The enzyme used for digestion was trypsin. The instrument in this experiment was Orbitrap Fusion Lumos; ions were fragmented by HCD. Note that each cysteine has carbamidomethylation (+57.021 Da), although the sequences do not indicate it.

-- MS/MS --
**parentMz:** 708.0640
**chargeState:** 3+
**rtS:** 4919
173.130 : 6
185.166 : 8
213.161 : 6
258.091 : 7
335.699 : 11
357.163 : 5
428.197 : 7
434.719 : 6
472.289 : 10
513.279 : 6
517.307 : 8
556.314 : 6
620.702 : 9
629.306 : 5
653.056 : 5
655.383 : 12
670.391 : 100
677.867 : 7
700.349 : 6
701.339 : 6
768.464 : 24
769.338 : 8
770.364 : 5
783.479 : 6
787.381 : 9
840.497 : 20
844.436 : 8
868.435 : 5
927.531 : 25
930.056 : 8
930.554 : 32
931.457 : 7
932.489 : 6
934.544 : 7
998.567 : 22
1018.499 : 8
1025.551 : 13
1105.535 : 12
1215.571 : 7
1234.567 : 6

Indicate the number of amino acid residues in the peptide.
21 residues in total.

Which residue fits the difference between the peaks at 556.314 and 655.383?
Taking the difference yields 99.069, in agreement with valine (V), residue mass 99.068.

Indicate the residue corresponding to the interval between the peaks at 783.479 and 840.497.
The gap comes to 57.018. The residue that fits is glycine (G), residue mass 57.021.

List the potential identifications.
* VIGQSAVLPCVASGLPTPSIR (99%)

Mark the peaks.
185.166 -> a(2), 213.161 -> b(2), 258.091 -> internal-PC, 335.699 -> y(6) 2+, 357.163 -> internal-PCV, 428.197 -> internal-PCVA, 472.289 -> y(4), 556.314 -> b(6), 655.383 -> b(7), 670.391 -> y(6), 677.867 -> y(13) 2+, 768.464 -> b(8), 783.479 -> y(7), 840.497 -> y(8), 927.531 -> y(9), 998.567 -> y(10), 1025.551 -> b(10)
Probable co-eluting peptide: HTFSGVASVESSSGEAFHVGK (3+), giving 629.306 -> b(6), 700.349 -> b(7), 787.381 -> b(8), 844.436 -> y(8), 1018.499 -> y(10), 1105.535 -> y(11)